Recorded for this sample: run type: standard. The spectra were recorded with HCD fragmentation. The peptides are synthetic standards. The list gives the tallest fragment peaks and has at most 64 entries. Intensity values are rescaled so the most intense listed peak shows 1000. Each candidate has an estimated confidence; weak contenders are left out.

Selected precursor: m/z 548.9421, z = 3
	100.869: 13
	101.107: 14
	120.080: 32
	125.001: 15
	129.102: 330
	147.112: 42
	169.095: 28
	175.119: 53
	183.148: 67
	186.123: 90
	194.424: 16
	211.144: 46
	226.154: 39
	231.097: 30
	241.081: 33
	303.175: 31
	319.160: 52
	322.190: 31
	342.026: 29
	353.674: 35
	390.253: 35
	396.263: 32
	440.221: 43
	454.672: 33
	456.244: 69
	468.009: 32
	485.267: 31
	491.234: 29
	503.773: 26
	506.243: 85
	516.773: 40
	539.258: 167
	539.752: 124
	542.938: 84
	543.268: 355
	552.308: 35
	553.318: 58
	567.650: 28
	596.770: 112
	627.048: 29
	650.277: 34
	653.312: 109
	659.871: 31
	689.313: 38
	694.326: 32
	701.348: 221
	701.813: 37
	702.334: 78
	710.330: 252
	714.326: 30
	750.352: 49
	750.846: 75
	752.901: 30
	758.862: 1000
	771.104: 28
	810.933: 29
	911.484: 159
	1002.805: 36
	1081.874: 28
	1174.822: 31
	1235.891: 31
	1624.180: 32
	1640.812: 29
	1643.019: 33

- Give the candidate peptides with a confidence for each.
  1. KPNLDLEETC[+57.0215]NRR: very high, 99%

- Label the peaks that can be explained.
  101.107 a_1; 175.119 y_1; 226.154 b_2; 231.097 internal-ET; 322.190 b_3-H2O; 353.674 y_5++; 456.244 internal-NLDL; 506.243 y_12+++; 539.258 y_8++; 542.938 precursor-H2O+++; 543.268 precursor-NH3+++; 596.770 y_9++; 653.312 y_10++; 689.313 y_5-NH3; 710.330 y_11++; 750.352 y_12-NH3++; 758.862 y_12++